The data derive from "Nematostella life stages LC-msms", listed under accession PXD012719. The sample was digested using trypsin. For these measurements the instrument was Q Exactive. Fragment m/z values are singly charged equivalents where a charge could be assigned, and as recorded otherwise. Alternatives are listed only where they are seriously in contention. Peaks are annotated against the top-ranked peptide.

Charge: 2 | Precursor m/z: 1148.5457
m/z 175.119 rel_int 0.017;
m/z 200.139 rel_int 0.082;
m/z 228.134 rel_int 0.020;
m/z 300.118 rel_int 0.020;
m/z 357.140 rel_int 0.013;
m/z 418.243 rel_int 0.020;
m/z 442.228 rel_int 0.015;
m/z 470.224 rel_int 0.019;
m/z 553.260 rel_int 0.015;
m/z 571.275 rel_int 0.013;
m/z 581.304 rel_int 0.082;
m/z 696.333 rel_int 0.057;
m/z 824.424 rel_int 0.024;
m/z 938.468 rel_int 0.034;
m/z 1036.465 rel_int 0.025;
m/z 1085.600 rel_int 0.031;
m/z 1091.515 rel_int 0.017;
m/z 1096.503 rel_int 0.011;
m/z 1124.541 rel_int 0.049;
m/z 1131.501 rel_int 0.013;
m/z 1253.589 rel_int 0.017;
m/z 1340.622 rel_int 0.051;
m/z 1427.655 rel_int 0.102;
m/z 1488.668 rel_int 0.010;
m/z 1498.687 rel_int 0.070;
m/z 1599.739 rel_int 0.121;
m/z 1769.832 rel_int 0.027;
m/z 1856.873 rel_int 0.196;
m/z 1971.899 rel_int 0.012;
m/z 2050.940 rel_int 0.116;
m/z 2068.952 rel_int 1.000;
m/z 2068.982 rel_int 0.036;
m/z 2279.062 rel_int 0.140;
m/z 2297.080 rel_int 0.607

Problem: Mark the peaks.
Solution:
175.119  y1
200.139  a2
228.134  b2
300.118  PDS internal
357.140  PDSG internal
418.243  y4
470.224  PDSGL internal
571.275  PDSGLT internal
581.304  y5
696.333  y6
824.424  y7
938.468  y8
1091.515  y20++
1124.541  y9
1253.589  y10
1340.622  y11
1427.655  y12
1498.687  y13
1599.739  y14
1769.832  y16
1856.873  y17
1971.899  y18
2050.940  b19
2068.952  y19

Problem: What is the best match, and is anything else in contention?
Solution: {"NIPDSGLTASSEWNKDYTAAR": 0.99}

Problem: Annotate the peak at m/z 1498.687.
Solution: m/z 1498.687 is identified as y13, representing the last 13 residues (ASSEWNKDYTAAR), charge 1+.